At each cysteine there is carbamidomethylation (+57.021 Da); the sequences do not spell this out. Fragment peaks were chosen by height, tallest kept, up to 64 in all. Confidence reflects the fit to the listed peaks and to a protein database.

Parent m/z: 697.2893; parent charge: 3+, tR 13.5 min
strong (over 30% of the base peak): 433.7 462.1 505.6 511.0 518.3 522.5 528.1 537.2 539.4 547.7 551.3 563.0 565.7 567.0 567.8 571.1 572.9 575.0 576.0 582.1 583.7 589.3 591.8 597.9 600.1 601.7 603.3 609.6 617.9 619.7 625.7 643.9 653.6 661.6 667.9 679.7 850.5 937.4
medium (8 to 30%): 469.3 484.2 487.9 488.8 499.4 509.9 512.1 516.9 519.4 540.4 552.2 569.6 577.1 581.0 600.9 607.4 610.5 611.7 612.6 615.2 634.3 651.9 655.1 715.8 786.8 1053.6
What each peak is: 634.3 (y5) | 850.5 (y7 +SE) | 937.4 (y8 +S) | 469.3 (y8^2) | 786.8 (b15^2) | 611.7 (y17^3 or b12-18^2)
Call: KETSSSDSSEDSSEDEDKK
How sure: low
Precursor neutral mass: 2088.846 Da

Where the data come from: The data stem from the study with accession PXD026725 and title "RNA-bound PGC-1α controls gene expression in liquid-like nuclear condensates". The biological source of the sample is Mus musculus. Peptides were produced with trypsin as the protease. Low-resolution MS/MS; allow 0.5 m/z on fragment masses.